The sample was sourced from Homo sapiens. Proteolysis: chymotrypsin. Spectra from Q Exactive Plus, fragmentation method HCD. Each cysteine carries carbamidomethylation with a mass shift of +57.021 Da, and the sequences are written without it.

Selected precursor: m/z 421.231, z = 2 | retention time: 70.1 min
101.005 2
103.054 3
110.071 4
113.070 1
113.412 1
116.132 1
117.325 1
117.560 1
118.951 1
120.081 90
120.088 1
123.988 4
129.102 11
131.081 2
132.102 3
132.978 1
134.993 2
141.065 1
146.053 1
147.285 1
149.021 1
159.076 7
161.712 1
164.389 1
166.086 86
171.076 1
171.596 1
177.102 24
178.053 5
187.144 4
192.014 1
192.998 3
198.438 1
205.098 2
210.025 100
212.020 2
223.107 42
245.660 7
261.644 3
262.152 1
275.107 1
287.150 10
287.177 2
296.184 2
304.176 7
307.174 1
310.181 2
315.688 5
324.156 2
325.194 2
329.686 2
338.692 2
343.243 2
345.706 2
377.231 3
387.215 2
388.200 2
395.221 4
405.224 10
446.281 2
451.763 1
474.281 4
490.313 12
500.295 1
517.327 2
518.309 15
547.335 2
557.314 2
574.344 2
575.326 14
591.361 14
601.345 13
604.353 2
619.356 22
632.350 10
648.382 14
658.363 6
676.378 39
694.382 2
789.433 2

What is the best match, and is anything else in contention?
FRTITGF (secure, 99%)

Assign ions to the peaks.
m/z 166.086: y1+
m/z 223.107: y2+
m/z 324.156: y3+
m/z 694.382: y6+
m/z 304.176: b2+
m/z 405.224: b3+
m/z 518.309: b4+
m/z 619.356: b5+
m/z 310.181: b5++
m/z 676.378: b6+
m/z 338.692: b6++
m/z 205.098: y2-H2O+
m/z 287.150: b2-NH3+
m/z 387.215: b3-H2O+
m/z 388.200: b3-NH3+
m/z 500.295: b4-H2O+
m/z 601.345: b5-H2O+
m/z 658.363: b6-H2O+
m/z 329.686: b6-H2O++
m/z 377.231: a3+
m/z 490.313: a4+
m/z 591.361: a5+
m/z 648.382: a6+
m/z 131.081: int TG-CO
m/z 141.065: int TG-H2O
m/z 159.076: int TG
m/z 120.081: immonium F

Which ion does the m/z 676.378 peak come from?
For m/z 676.378, the assignment is b6+: the first 6 residues (FRTITG), charge 1+.

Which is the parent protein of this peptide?
Myotubularin-related protein 10 (MTMR10, Q9NXD2), residues 425 to 431.

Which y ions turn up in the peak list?
y1, y2, y3 and y6.

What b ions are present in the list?
b2, b3, b4, b5 and b6.